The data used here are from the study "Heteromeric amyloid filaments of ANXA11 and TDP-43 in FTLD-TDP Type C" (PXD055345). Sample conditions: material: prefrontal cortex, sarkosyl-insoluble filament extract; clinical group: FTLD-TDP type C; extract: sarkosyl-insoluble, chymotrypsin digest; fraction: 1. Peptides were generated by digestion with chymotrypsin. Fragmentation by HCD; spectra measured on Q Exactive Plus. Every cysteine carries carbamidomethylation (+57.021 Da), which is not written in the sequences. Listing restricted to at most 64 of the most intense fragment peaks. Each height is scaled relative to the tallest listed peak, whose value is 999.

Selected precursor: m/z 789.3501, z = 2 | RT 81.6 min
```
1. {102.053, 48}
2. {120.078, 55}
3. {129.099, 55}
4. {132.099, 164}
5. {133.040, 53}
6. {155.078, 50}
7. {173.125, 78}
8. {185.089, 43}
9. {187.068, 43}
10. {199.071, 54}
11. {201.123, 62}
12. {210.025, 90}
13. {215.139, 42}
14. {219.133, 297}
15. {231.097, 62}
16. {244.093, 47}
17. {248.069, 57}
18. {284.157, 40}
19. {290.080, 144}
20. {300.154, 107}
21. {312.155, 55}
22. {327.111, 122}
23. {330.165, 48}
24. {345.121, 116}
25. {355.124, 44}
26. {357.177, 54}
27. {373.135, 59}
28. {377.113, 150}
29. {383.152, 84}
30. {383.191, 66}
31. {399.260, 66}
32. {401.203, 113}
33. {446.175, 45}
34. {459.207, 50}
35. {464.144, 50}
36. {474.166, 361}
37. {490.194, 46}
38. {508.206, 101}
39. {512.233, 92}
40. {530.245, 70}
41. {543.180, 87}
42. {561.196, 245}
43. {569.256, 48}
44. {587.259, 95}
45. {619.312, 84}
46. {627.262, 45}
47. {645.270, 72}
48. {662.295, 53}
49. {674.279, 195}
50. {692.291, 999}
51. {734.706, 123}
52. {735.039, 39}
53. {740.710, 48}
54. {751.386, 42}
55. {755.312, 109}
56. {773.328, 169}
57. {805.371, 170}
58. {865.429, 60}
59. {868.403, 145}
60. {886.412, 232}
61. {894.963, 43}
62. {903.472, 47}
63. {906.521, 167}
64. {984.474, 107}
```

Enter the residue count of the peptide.
The peptide has 14 residues.

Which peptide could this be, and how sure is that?
#1 ADLTEDQLPSCESL - 0.99

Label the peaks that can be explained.
y2 (219.13); y4 (508.21); y6 (692.29); y7 (805.37); b2 (187.07); b3 (300.15); b4 (401.20); b5 (530.25); b6 (645.27); b7 (773.33); b8 (886.41); y2-H2O (201.12); y3-H2O (330.17); y4-H2O (490.19); y6-H2O (674.28); b4-H2O (383.19); b5-H2O (512.23); b6-H2O (627.26); b7-H2O (755.31); b8-H2O (868.40); int(LT) (215.14); int(TE) (231.10); int(DQ) (244.09); int(SC) (248.07); int(CE) (290.08); int(PSC-H2O) (327.11); int(PSC) (345.12); int(EDQ-H2O) (355.12); int(DQL) (357.18); int(EDQ) (373.14); int(SCE) (377.11); int(DLTE) (459.21); int(SCES) (464.14); int(PSCE) (474.17); int(PSCES) (561.20)